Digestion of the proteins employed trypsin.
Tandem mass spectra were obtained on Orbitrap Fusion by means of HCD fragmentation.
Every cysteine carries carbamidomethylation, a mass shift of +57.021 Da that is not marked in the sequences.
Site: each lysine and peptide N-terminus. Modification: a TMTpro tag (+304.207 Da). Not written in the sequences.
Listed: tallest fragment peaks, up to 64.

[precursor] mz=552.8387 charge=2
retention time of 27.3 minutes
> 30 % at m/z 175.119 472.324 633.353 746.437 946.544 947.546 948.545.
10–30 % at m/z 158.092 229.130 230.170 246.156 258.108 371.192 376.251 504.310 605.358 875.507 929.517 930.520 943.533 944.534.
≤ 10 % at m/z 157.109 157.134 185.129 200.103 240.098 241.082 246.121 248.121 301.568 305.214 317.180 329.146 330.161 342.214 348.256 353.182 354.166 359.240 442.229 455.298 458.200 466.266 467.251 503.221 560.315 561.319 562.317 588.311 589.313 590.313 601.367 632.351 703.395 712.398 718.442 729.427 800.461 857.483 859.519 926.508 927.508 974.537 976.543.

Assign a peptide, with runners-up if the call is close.
AQEILAR
Confidence: 0.99

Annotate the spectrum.
* 157.109 = y1-H2O
* 157.134 = LA-CO internal
* 158.092 = y1-NH3
* 175.119 = y1
* 185.129 = LA internal
* 229.130 = y2-NH3
* 240.098 = QE-H2O internal
* 246.156 = y2
* 258.108 = QE internal
* 305.214 = tag ion
* 342.214 = y3-NH3
* 348.256 = a1
* 353.182 = QEI-H2O internal
* 359.240 = y3
* 371.192 = QEI internal
* 376.251 = b1
* 455.298 = y4-NH3
* 472.324 = y4
* 504.310 = b2
* 601.367 = y5
* 605.358 = a3
* 633.353 = b3
* 712.398 = y6-NH3
* 718.442 = a4
* 729.427 = y6
* 746.437 = b4
* 859.519 = b5

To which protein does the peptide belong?
Sodium/potassium-transporting ATPase subunit alpha-3 (Atp1a3, P06687), residues 58 to 64.

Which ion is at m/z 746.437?
The ion at m/z 746.437 is b4, corresponding to the first 4 residues (AQEI), charge 1+.